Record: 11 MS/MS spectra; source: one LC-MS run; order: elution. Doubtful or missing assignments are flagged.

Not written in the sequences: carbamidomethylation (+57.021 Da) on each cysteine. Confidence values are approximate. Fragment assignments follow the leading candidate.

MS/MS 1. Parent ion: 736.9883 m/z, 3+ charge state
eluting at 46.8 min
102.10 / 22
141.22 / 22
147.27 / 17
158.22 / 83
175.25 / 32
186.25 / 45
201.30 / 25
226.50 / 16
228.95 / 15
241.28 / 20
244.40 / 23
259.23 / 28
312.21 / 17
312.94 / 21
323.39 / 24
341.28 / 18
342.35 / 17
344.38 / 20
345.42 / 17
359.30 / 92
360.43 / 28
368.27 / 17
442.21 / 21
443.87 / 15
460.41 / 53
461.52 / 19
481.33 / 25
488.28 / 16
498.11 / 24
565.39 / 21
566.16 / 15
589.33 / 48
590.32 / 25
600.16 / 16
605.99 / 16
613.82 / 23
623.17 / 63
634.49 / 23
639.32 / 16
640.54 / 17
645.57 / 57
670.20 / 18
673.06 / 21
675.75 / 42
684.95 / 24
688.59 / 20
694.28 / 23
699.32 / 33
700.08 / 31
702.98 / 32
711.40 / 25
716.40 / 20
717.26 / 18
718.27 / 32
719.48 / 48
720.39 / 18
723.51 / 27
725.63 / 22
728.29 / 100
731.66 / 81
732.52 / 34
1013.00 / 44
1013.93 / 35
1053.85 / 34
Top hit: not identified
Observed mass: 2207.943 Da

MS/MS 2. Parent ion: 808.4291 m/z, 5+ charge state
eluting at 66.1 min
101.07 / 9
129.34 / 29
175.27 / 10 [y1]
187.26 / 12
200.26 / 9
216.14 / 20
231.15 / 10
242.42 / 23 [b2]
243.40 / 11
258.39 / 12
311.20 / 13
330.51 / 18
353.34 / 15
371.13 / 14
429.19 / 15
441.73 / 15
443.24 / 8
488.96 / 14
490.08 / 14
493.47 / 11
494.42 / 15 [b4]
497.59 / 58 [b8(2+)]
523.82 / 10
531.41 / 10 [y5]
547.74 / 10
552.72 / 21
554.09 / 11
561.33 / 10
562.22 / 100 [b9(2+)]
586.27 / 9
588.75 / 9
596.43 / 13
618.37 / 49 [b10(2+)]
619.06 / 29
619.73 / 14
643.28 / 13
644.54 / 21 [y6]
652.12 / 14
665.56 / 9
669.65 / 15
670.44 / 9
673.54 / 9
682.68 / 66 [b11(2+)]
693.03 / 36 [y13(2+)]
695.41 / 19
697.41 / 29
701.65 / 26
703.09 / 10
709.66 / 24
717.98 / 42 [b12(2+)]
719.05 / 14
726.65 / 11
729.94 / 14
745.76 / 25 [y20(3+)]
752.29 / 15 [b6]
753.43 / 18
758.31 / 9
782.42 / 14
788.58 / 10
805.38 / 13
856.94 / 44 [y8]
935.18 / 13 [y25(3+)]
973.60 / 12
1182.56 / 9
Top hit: KLHDEEIQELQAQIQEQHVQIDVDVSKPDLTAALR picked at isotope +1
ID confidence: 0.70
Competing matches: KLHDEEIQ[Deamidated]ELQAQIQEQHVQIDVDVSKPDLTAALR (0.10)
Observed mass: 4037.109 Da (M+1 peak)

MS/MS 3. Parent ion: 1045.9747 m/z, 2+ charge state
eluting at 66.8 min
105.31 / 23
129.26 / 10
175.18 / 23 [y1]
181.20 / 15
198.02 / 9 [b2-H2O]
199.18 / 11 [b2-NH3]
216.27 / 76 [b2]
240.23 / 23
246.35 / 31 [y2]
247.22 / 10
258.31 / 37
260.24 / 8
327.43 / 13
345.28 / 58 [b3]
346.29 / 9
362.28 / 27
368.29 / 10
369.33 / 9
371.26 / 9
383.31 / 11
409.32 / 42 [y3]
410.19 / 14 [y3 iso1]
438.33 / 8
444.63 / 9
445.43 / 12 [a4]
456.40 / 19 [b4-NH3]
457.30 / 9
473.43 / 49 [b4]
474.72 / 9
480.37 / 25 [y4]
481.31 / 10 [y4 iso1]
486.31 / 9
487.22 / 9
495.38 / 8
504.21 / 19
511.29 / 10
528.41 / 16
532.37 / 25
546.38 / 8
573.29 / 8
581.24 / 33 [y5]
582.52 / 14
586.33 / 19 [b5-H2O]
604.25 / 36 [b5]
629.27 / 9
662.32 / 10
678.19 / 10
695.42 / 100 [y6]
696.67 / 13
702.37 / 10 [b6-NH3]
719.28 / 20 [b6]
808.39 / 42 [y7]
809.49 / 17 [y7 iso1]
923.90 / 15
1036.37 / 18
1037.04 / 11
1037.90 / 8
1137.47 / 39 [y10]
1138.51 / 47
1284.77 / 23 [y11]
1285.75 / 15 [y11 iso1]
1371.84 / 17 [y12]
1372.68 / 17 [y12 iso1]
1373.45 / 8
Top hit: SQEQMDSFTLDINTAYAR picked at isotope +1
ID confidence: 0.65
Observed mass: 2089.935 Da (M+1 peak)

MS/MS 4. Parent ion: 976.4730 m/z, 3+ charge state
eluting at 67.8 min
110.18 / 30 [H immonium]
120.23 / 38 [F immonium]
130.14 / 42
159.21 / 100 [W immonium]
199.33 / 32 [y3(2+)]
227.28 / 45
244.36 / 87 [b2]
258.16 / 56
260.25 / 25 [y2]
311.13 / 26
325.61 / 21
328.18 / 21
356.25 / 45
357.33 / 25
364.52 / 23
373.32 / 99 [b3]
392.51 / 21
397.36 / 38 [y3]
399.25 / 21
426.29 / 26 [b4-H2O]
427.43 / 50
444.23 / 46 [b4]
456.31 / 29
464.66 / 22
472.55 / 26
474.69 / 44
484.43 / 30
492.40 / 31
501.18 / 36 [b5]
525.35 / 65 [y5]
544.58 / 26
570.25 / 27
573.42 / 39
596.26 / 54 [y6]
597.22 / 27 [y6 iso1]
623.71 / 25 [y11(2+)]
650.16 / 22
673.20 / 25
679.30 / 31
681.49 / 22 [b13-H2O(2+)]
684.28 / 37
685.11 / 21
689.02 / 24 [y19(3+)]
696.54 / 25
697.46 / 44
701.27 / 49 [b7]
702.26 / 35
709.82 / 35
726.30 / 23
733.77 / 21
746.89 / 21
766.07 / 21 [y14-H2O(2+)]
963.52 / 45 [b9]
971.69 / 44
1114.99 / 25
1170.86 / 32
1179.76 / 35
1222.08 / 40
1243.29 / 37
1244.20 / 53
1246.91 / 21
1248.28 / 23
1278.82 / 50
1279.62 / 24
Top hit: WGEAGAEYVVESTGVFTTM[Oxidation]EK[Carbamyl]AGAHLK
ID confidence: 0.85
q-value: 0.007 | Observed mass: 2926.397 Da

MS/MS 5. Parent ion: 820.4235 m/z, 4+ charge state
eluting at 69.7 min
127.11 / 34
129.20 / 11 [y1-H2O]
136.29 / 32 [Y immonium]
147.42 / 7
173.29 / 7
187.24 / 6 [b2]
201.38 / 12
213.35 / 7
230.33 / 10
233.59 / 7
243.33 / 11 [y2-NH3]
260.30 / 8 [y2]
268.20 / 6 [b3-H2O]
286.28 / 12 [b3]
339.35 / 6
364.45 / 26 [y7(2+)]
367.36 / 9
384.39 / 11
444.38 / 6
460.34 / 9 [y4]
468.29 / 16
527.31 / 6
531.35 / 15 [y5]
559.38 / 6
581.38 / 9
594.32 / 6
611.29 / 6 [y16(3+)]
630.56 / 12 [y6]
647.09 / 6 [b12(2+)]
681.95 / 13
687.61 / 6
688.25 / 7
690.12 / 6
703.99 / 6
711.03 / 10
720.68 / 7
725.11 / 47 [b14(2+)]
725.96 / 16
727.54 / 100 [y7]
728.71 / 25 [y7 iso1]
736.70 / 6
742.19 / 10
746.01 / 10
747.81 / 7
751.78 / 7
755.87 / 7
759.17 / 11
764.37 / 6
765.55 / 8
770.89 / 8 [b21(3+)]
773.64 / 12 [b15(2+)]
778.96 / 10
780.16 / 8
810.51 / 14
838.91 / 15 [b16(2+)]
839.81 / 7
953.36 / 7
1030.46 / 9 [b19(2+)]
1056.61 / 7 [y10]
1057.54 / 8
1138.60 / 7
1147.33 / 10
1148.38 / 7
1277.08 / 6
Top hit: SVVLMSHLGRPDGVPMPDK[Carbamyl]YSLEPVAAELK
ID confidence: 0.85
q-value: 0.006 | Species: Mus musculus | Observed mass: 3277.665 Da

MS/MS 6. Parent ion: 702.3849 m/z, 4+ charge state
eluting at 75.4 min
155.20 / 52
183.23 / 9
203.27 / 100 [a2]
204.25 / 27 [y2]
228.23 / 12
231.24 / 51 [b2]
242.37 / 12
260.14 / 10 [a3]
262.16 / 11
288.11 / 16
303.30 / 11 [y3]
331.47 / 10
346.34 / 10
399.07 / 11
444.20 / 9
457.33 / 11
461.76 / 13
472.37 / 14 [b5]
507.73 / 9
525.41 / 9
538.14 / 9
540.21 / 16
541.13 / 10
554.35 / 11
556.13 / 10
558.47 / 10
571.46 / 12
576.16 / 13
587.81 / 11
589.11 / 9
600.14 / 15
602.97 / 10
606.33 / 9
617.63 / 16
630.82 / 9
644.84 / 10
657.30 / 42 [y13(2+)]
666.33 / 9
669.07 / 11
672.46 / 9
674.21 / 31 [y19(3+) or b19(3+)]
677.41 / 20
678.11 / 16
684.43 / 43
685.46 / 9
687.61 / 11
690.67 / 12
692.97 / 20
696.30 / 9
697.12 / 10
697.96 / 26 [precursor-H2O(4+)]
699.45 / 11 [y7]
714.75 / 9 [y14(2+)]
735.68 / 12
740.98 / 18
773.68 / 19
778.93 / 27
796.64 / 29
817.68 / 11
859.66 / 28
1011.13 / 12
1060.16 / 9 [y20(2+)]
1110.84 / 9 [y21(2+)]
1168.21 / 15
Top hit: VMGALNTVVENLHDPDKVSSVLALVGK picked at isotope +1
ID confidence: 0.45
Competing matches: VMGALNTVVEN[Deamidated]LHDPDKVSSVLALVGK (0.25)
Observed mass: 2805.510 Da (M+1 peak)

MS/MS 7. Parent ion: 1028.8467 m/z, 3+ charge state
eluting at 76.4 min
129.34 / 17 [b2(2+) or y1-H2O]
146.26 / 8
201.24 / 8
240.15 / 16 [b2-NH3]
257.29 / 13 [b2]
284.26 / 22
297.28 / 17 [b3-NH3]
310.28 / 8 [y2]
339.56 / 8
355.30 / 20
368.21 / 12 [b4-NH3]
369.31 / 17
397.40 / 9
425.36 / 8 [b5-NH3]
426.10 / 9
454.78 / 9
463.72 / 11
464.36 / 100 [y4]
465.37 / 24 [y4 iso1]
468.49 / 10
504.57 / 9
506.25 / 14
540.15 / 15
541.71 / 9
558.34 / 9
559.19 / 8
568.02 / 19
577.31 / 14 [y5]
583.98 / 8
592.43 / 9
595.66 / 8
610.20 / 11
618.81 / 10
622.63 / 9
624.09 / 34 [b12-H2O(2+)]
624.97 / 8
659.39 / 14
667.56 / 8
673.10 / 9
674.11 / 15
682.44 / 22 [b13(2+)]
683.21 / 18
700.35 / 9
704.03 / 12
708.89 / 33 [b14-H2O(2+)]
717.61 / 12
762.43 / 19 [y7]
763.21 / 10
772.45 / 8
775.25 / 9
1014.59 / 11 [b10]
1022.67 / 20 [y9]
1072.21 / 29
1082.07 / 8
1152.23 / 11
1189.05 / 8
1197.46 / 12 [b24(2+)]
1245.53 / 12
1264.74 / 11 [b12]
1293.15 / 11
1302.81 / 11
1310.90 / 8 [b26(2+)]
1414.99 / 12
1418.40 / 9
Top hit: QQGAGDLCPSHLVAPADLGSSLFANIPGYK picked at isotope +1
ID confidence: 0.65
Competing matches: Q[Deamidated]QGAGDLCPSHLVAPADLGSSLFANIPGYK (0.05)
Observed mass: 3083.518 Da (M+1 peak)

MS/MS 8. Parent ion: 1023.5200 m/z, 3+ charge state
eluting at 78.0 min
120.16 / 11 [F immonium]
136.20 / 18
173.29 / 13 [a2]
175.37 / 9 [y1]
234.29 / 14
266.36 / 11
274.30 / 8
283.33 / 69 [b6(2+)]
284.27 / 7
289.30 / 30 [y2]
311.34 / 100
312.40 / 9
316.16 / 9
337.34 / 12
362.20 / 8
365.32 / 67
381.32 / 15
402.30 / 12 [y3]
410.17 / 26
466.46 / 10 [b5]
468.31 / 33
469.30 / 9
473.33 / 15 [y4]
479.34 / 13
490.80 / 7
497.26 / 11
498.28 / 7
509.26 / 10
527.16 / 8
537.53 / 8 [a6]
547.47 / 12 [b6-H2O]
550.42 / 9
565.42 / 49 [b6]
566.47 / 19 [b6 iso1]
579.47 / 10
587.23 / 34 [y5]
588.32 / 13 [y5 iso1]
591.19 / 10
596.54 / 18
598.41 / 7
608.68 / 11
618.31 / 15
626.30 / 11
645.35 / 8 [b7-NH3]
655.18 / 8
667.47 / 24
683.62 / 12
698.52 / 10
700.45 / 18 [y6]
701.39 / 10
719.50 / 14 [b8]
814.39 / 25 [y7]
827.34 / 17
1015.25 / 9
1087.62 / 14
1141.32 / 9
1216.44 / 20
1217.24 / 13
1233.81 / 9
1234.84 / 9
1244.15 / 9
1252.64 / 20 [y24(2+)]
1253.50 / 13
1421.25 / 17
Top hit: TVPPAVPGVTFLSGGQ[Deamidated]SEEEASLNLNAINR
ID confidence: 0.40
Competing matches: TVPPAVPGVTFLSGGQSEEEASLN[Deamidated]LNAINR (0.15)
Observed mass: 3067.538 Da

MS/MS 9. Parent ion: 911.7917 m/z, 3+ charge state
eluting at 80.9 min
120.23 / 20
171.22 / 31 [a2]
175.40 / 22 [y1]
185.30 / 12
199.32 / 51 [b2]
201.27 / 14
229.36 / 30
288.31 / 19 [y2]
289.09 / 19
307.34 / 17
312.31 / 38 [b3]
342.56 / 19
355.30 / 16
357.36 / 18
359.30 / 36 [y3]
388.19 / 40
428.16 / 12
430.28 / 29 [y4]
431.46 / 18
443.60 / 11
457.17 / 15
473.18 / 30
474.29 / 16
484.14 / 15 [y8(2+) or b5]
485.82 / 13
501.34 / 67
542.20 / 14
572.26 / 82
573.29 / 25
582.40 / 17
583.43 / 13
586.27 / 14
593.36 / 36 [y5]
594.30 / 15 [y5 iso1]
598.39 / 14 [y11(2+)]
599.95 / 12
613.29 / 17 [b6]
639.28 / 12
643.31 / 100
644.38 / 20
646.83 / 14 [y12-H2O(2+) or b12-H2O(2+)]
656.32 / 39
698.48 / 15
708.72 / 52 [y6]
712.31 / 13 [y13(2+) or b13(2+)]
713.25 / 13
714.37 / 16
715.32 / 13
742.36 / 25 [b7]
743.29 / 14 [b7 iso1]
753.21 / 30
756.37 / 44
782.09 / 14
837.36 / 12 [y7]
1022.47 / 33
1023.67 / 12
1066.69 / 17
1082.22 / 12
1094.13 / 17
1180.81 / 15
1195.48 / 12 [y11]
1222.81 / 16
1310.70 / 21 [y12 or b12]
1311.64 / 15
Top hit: VVLDGEEVQIDILDTAGQ[Deamidated]EDYAAIR
ID confidence: 0.65
Competing matches: VVLDGEEVQ[Deamidated]IDILDTAGQEDYAAIR (0.15); VVLDGEEVQIDILDTAGQEDYAAIR picked at isotope +1 (0.10)
Observed mass: 2732.353 Da

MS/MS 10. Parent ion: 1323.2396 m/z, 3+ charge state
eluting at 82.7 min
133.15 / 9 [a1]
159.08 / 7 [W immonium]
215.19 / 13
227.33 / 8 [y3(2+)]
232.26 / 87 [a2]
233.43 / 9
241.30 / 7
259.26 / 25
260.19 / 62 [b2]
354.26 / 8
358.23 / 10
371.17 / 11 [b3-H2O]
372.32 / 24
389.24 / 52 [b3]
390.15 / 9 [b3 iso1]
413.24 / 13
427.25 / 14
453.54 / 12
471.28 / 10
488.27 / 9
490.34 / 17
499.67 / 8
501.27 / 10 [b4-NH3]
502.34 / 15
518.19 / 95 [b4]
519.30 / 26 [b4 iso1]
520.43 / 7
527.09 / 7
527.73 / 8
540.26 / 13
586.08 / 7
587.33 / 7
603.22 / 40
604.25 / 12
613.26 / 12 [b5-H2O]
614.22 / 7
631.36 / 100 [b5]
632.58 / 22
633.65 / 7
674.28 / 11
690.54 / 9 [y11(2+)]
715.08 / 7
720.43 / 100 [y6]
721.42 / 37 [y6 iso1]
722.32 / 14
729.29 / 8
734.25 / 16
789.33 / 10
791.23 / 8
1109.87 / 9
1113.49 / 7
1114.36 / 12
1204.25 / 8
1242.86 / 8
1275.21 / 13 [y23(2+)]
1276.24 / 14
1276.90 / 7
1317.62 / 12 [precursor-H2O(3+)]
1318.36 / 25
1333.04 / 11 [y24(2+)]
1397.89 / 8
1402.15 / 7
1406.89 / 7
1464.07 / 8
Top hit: CVEELPEWNFDGSSTFQSEGSN[Deamidated]SDMYLHPVAMFR
ID confidence: 0.30
Competing matches: CVEELPEWNFDGSSTFQ[Deamidated]SEGSNSDMYLHPVAMFR (0.05)
Observed mass: 3966.697 Da

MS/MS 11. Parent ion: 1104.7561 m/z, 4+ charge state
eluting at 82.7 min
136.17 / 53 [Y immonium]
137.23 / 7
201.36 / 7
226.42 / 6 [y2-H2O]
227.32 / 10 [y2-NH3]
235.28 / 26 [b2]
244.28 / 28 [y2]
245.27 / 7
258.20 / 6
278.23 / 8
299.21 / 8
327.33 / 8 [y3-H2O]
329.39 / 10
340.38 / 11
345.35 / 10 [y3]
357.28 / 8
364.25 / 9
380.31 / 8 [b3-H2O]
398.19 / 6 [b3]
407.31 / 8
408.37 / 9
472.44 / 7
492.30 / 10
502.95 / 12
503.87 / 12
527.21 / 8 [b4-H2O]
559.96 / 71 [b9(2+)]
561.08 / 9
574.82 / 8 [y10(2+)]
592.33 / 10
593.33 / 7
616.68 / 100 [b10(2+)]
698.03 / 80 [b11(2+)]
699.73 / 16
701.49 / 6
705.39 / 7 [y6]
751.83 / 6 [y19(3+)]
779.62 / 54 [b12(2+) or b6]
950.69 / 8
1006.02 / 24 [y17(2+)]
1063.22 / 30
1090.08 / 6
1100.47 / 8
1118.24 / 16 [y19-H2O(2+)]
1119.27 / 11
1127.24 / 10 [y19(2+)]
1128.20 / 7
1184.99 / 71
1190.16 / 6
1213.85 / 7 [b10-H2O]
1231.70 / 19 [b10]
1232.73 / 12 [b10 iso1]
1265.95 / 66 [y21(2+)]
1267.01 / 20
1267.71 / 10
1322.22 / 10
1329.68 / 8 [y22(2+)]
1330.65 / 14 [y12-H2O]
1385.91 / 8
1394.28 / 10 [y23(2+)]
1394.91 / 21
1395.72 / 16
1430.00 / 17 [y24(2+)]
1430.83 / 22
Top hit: HPYFYAPELLYYAEQYNEILTQCCAEADKESCLTPK picked at isotope +1
ID confidence: 0.65
Competing matches: HPYFYAPELLYYAEQYN[Deamidated]EILTQCCAEADKESCLTPK (0.15); HPYFYAPELLYYAEQYNEILTQ[Deamidated]CCAEADKESCLTPK (0.05)
Species: Mus musculus | Observed mass: 4414.995 Da (M+1 peak)

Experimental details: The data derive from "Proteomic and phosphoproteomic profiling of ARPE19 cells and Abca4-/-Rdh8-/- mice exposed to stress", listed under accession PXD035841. Organisms in this study: Homo sapiens and Mus musculus. The sample: genotype: Abca4-/-Rdh8-/- double knockout; material: retina. The protein sample was treated with trypsin for digestion. Measured on Orbitrap Fusion Lumos (HCD). MS2 resolution: low (0.5 m/z tolerance).